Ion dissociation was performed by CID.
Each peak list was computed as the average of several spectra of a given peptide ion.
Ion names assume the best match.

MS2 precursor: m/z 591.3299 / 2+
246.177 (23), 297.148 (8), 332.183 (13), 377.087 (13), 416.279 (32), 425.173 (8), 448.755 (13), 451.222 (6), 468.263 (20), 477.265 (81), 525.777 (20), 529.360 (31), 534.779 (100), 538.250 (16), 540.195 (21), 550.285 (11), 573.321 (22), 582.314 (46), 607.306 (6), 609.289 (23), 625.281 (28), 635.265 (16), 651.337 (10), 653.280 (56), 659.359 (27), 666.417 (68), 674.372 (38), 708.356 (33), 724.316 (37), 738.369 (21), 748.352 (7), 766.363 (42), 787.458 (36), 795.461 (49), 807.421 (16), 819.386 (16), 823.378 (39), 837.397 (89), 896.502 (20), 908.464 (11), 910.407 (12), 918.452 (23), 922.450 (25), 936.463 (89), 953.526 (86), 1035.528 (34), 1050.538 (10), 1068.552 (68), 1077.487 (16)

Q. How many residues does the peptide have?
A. Residues: 11.

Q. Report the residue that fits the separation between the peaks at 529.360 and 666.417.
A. A residue mass of 137.059, that of histidine (H), matches the observed gap of 137.057.

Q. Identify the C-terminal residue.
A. Lysine [K].

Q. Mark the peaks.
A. y2 at 246.177, y4 at 416.279, y5 at 529.360, y6 at 666.417, y7 at 795.461, y8 at 896.502, y8²⁺ at 448.755, y9 at 953.526, y9²⁺ at 477.265, y10 at 1068.552, y10²⁺ at 534.779, b6 at 653.280, b7 at 766.363, b8 at 837.397, b9 at 936.463, b10 at 1035.528, y9-H2O²⁺ at 468.263, y10-H2O at 1050.538, y10-H2O²⁺ at 525.777, b6-H2O at 635.265, b7-H2O at 748.352, b8-H2O at 819.386, b9-H2O at 918.452, a6 at 625.281, a7 at 738.369, a9 at 908.464, parent-H2O²⁺ at 582.314, int(GTEH) at 425.173, int(EHIA) at 451.222

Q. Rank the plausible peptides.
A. LDGTEHIAVVK
Confidence in the match: 0.99